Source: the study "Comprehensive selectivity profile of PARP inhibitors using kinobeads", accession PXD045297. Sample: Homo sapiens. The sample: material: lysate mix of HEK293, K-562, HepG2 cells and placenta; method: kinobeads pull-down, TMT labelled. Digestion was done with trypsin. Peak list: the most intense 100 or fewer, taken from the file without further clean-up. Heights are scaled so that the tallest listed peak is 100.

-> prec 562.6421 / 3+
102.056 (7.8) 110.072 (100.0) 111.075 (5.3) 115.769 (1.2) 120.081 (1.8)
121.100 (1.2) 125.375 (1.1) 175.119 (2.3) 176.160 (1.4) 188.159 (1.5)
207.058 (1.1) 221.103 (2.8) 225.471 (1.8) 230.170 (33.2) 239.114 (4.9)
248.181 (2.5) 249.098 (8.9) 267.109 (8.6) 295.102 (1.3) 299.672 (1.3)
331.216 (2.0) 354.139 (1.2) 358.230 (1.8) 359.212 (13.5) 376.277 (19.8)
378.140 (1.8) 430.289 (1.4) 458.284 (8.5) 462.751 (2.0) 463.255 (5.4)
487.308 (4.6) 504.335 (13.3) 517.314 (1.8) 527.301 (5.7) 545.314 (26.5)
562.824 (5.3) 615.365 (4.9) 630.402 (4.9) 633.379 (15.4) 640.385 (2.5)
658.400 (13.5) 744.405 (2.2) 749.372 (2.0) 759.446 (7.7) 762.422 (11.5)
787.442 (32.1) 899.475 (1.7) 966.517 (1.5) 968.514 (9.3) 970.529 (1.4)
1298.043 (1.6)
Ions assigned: 102.056 imm E, 110.072 imm H, 111.075 imm H isotope, 230.170 whole tag, 239.114 EH-CO internal, 249.098 EH-H2O internal, 267.109 EH internal, 331.216 a1, 359.212 b1, 376.277 y1, 430.289 a2, 458.284 b2, 462.751 b6^2, 487.308 y2-NH3, 504.335 y2, 517.314 a3, 527.301 b3-H2O, 545.314 b3, 615.365 y3-H2O, 630.402 a4, 633.379 y3, 640.385 b4-H2O, 658.400 b4, 744.405 y4-H2O, 759.446 a5, 762.422 y4, 787.442 b5, 899.475 y5
Best match: [TMT6plex]-EVSLEHEEQK[TMT6plex]
Reliability: 99%
Mass error: +0.4 ppm
Protein's organism: Homo sapiens
Order not fixed by the main ion series: none